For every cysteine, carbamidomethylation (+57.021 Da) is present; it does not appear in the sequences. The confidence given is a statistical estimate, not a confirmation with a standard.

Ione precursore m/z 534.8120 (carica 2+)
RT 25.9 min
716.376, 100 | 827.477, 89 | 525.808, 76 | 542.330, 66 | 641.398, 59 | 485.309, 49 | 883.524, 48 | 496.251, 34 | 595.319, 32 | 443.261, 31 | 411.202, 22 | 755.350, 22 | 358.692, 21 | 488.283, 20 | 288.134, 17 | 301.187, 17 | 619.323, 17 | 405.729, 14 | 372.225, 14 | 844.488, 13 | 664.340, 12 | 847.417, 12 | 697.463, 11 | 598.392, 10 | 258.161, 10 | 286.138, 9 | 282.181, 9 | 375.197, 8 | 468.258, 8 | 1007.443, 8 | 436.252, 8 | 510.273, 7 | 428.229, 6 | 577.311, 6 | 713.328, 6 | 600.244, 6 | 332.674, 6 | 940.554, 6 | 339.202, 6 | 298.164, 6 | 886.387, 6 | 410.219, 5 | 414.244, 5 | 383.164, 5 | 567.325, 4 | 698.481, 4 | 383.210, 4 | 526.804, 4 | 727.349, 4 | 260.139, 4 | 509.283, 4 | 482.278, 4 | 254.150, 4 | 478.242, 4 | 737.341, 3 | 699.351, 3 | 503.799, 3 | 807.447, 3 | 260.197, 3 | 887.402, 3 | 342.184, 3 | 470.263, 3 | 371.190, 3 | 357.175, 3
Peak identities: 301.187 = y3 | 372.225 = y4 | 443.261 = y5 | 542.330 = y6 | 641.398 = y7 | 827.477 = y8 | 414.244 = y8(2+) | 940.554 = y9 | 428.229 = b3 | 405.729 = y8-NH3(2+) | 410.219 = b3-H2O | 411.202 = b3-NH3 | 509.283 = b4-H2O | 510.273 = b4-NH3 | 807.447 = b8-H2O | 525.808 = prec-H2O(2+)
ID: QLWVVAAGPK 99%
PTMs: none; Elemental formula: C51H81N13O12; Calculated mass: 1067.6128 Da; Error: -3.1 ppm; Intensity explained: 42%; Backbone bonds with an ion: 7 of 9; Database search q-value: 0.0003; Protein: 3-hydroxyisobutyrate dehydrogenase family protein (MXAN_4748, Q1D363); Protein positions: 131-140; Protein's organism: Myxococcus xanthus; Precursor neutral mass: 1067.609 Da
Probable second peptide in the scan: HTSGIVCMPMLAER (3+), giving 375.197 = y3 | 383.164 = b4 | 488.283 = y4 | 496.251 = b5 | 595.319 = b6 | 619.323 = y5 | 716.376 = y6 | 755.350 = b7 | 847.417 = y7 | 886.387 = b8 | 1007.443 = y8

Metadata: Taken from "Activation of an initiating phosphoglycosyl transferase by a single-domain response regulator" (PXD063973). Sample: Myxococcus xanthus DK 1622. Experimental condition: strain: DK1622 background; material: cells. The protease used was trypsin. Instrument: Orbitrap Exploris 480; fragmentation: HCD.